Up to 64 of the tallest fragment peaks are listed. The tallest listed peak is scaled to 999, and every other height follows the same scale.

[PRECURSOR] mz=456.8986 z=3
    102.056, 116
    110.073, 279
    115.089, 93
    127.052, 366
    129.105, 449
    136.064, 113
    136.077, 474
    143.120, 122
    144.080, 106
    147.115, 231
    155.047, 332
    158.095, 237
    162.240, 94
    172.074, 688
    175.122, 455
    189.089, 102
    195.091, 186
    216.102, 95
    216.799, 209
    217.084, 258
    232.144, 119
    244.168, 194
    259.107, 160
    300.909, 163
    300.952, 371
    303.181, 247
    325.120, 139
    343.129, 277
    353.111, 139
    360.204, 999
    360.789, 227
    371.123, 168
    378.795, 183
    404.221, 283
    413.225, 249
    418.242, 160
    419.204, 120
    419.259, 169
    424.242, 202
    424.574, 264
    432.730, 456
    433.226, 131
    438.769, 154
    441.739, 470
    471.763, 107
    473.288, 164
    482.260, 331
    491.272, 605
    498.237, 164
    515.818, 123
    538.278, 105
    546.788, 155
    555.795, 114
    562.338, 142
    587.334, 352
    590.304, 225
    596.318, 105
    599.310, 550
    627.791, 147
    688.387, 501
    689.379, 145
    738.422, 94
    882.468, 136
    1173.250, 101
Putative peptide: GNSEVGHTNIGAGR
Assignment confidence: 99%
Modified residues: none
Monoisotopic mass: 1367.6542 Da
Cleavages seen: 12 of 13
Neutral mass: 1367.674 Da
Cleavage: one end was not made by the enzyme
Order not shown by the fragments: G1-N2
Peak assignments:
imm. E	102.056
imm. H	110.073
a2	144.080
b2-NH3	155.047
y1-NH3	158.095
b2	172.074
y1	175.122
int(SE-CO)	189.089
int(GH)	195.091
int(TN)	216.102
int(SE)	217.084
y2	232.144
b3	259.107
y3	303.181
y4	360.204
b4-NH3	371.123
y8-H2O++	404.221
y8++	413.225
y9-H2O++	432.730
y9-NH3++	433.226
y9++	441.739
y5	473.288
y10++	491.272
y11-H2O++	546.788
y11++	555.795
y6	587.334
y12-H2O++	590.304
y12++	599.310
y7	688.387
y9	882.468

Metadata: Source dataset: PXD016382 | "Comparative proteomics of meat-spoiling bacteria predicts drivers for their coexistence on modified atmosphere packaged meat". Sample details: material: bacterial cells; medium: meat simulation medium; time: exponential growth phase. Proteins were subjected to digestion with trypsin. Measured on Q Exactive HF-X (HCD).